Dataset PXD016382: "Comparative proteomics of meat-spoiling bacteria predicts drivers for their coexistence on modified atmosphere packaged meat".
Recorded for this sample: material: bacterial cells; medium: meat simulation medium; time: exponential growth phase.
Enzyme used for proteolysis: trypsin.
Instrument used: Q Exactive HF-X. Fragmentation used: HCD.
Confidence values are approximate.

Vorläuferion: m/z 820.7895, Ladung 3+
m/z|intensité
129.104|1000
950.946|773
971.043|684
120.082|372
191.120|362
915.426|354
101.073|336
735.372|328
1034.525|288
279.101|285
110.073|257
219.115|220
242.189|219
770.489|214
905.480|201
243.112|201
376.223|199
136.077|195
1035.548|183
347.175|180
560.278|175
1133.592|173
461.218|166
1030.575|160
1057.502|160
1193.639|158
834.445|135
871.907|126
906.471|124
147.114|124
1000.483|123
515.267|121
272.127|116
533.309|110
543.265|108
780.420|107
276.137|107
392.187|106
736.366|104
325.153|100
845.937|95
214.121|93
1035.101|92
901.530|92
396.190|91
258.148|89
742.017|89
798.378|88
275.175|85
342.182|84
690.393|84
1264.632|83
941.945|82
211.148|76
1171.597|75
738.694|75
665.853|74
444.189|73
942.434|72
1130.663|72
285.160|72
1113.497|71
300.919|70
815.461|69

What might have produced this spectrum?
YDIKPLVTLSHYEMPIALTQK
Conf.: 0.99
Competing matches: none

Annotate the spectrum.
147.114 y1 +K | 275.175 y2 +Q | 376.223 y3 +T | 770.489 y7 | 901.530 y8 +M | 1030.575 y9 +E | 1193.639 y10 +Y | 665.853 y11^2+ +H | 971.043 y17^2+ | 1035.101 y18^2+ +K | 690.393 y18^3+ | 279.101 b2 +YD | 392.187 b3 +I | 1130.663 b10 | 780.420 b13^2+ +HYE | 845.937 b14^2+ +M | 129.104 y1-H2O | 258.148 y2-NH3 | 101.073 Q immonium | 110.073 H immonium | 136.077 Y immonium